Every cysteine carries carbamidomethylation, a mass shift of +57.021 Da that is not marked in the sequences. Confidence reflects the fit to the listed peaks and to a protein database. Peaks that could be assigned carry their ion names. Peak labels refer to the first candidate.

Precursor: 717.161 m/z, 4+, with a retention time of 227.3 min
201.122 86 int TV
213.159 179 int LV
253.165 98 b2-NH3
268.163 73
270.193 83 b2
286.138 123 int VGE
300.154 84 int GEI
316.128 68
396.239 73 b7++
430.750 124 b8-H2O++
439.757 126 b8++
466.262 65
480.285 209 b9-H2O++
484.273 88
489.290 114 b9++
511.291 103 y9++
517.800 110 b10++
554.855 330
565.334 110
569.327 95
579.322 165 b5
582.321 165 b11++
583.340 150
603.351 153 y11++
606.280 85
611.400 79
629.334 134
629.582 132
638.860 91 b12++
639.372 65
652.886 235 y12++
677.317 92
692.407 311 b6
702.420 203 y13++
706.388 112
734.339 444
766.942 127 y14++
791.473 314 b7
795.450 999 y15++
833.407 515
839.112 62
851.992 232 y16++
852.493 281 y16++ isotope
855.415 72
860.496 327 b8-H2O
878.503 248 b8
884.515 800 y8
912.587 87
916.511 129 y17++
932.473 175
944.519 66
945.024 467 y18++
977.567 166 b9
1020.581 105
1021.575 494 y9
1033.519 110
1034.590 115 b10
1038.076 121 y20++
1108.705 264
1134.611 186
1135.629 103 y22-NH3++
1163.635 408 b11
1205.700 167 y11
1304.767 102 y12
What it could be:
1. LRPPDLVSVGEIGEVVALHPLETVAVR | 0.99
Modified residues: none
Calculated monoisotopic mass: 2864.6124 Da
Backbone bonds with an ion: 15 of 26
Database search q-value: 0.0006
Measured neutral mass: 2864.615 Da
Peptide ends: one end was not made by the enzyme
Residues the ladder does not order: L1-R2, P3-D5, A17-L18, P20-R27

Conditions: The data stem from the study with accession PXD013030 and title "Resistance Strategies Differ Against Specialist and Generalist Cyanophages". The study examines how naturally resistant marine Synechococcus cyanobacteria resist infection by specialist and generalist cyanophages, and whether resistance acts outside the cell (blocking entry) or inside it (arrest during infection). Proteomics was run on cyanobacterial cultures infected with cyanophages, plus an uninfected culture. The sample: organism: Synechococcus; treatment: cyanophage infection. Proteins were proteolysed with trypsin. The fragmentation method was HCD, and the measurements were made on Q Exactive.